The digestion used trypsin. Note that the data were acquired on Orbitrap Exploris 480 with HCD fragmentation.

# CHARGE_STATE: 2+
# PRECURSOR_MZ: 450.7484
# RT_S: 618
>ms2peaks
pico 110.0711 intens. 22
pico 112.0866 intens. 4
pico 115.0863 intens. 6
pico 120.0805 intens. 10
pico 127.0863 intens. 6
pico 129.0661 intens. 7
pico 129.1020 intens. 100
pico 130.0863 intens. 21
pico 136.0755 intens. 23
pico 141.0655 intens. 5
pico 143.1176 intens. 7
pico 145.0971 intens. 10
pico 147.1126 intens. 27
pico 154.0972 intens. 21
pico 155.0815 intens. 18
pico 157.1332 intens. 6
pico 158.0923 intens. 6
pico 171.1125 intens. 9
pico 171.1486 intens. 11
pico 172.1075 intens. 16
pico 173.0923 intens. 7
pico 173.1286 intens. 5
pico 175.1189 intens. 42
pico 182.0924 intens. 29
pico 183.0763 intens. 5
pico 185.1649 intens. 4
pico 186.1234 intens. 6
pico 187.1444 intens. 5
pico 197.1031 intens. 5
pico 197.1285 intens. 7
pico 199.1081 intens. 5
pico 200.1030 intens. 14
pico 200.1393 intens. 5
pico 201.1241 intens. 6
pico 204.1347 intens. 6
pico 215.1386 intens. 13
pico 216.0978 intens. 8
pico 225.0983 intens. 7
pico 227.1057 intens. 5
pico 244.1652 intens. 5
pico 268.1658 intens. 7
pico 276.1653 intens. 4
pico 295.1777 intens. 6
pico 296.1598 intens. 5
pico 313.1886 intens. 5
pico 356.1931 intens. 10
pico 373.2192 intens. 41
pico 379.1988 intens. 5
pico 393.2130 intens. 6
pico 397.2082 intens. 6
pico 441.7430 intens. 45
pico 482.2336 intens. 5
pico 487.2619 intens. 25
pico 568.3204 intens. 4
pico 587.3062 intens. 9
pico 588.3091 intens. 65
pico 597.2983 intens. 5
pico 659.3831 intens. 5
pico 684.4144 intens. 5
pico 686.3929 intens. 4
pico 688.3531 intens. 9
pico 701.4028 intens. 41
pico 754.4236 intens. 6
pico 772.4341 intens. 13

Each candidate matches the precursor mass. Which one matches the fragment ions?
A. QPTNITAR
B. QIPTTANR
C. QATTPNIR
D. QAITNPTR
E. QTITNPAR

Pick D, QAITNPTR.

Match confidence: very high, 99%
Interpreted peaks: imm. R-NH3 = 112.0866 | y_1-NH3 = 158.0923 | PT-CO internal = 171.1125 | a_2 = 172.1075 | y_1 = 175.1189 | b_2-H2O = 182.0924 | b_2-NH3 = 183.0763 | IT-CO internal = 187.1444 | IT-H2O internal = 197.1285 | PT internal = 199.1081 | b_2 = 200.1030 | IT internal = 215.1386 | TN internal = 216.0978 | y_2 = 276.1653 | b_3-H2O = 295.1777 | b_3-NH3 = 296.1598 | b_3 = 313.1886 | y_3-NH3 = 356.1931 | y_3 = 373.2192 | b_4-NH3 = 397.2082 | precursor-H2O^2 = 441.7430 | y_4 = 487.2619 | y_5 = 588.3091 | y_7-H2O = 754.4236 | y_7 = 772.4341